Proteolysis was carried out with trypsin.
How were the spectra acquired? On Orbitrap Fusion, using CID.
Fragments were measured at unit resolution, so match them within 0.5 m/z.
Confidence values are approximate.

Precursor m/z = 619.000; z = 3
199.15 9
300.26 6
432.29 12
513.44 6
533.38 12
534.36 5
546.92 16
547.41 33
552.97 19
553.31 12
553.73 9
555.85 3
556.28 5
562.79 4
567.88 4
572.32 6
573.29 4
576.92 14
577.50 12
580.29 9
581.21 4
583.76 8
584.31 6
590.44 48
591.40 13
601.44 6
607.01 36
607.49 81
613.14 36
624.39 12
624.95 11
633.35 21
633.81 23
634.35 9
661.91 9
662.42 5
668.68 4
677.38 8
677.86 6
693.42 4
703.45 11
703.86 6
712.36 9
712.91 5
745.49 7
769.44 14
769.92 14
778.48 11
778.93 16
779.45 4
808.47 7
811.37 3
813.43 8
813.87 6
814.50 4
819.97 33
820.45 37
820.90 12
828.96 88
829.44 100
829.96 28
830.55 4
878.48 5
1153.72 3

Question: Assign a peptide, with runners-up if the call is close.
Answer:
#1 VVTW(ox)SRPYFLGTGSIR (0.90)

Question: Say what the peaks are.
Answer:
432.29: y4
533.38: y5
590.44: y6
703.45: y7
555.85: y10^2+
677.38: y12^2+
778.48: y13^2+
828.96: y14^2+
553.31: y14^3+
878.48: y15^2+
199.15: b2
300.26: b3
745.49: b6
576.92: b9^2+
633.35: b10^2+
661.91: b11^2+
712.36: b12^2+
769.44: y13-18^2+
819.97: y14-18^2+
567.88: b9-18^2+
624.39: b10-18^2+
613.14: precursor-18^3+
534.36: y5 isotope
591.40: y6 isotope

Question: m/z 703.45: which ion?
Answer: It is y7 at m/z 703.45: the last 7 residues (LGTGSIR), charge 1+.

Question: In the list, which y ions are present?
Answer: y4, y5, y6, y7, y10, y12, y13, y14 and y15.

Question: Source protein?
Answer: Microprocessor complex subunit DGCR8 (DGCR8, Q8WYQ5), residues 326 to 341.